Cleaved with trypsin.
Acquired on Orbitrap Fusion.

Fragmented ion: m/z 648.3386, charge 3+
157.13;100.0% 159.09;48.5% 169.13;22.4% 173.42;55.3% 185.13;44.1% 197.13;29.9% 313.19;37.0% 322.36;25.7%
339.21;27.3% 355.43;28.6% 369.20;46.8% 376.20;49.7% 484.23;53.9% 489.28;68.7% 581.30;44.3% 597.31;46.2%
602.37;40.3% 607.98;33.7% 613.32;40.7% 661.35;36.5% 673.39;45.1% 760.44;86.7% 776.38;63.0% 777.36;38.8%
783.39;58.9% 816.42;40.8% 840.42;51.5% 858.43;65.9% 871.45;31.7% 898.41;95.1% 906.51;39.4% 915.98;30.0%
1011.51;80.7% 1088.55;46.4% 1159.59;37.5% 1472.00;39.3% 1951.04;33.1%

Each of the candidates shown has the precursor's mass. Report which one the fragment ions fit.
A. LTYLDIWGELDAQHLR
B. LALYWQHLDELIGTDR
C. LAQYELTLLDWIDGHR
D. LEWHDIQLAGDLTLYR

LAQYELTLLDWIDGHR, listed as C.

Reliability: 99%
Fragment assignments: 157.13 = a2, 898.41 = y7, 1011.51 = y8, 783.39 = y6, 484.23 = y4, 159.09 = immonium W, 369.20 = y3, 597.31 = y5, 185.13 = b2, 613.32 = y10++, 313.19 = b3, 661.35 = y11-NH3++